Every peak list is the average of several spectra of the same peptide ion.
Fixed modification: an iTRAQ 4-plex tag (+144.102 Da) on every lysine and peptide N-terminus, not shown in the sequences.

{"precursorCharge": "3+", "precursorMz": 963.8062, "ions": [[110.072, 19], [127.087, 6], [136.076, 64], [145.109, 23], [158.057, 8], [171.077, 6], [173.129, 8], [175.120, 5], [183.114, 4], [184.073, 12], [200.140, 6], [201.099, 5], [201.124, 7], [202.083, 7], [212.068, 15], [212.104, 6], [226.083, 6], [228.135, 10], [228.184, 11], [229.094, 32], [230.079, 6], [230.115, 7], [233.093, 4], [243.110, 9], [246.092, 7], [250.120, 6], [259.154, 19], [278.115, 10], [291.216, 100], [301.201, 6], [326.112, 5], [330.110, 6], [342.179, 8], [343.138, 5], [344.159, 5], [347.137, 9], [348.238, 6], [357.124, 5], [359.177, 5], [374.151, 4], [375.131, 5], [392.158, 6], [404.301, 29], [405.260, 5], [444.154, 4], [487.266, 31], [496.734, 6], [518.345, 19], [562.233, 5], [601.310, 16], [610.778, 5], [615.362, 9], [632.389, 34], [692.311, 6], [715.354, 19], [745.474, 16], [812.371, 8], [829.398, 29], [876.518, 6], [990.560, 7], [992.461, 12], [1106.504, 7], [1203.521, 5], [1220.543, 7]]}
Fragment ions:
| m/z | ion |
|---|---|
| 136.076 | immonium Y |
| 145.109 | cleaved tag |
| 173.129 | int SI-CO |
| 183.114 | int SI-H2O |
| 200.140 | int IN-CO |
| 201.099 | int NN-CO |
| 201.124 | int SI |
| 202.083 | int DN-CO |
| 212.104 | int TQ-H2O |
| 228.135 | int IN |
| 229.094 | int NN |
| 230.079 | int DN |
| 230.115 | int TQ |
| 243.110 | int QN |
| 246.092 | int NM |
| 250.120 | int NY-CO |
| 259.154 | b1 |
| 278.115 | int NY |
| 291.216 | y1 |
| 342.179 | int INN |
| 343.138 | int NNN |
| 344.159 | int TQN |
| 359.177 | int NMI |
| 374.151 | int QNM |
| 392.158 | int NNY |
| 404.301 | y2 |
| 487.266 | b3 |
| 518.345 | y3 |
| 601.310 | b4 |
| 615.362 | y4-NH3 |
| 632.389 | y4 |
| 715.354 | b5 |
| 745.474 | y5 |
| 812.371 | b6-NH3 |
| 829.398 | b6 |
| 876.518 | y6 |
| 990.560 | y7 |
| 992.461 | b7 |
| 1106.504 | b8 |
| 1203.521 | b9-NH3 |
| 1220.543 | b9 |
Best hit: NLDNNNYNNYSISTQNMINNIK
Confidence in the match: very strong, 99%
Mods: only the fixed ones | Molecular formula: C116[13C]6H193N35[15N]2O42S | Explained intensity: 79% | Cleavages seen: 15 of 21 | Order not shown by the fragments: L2-D3, Y10-Q15

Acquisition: Taxonomy: Plasmodium falciparum. The fragmentation method was HCD.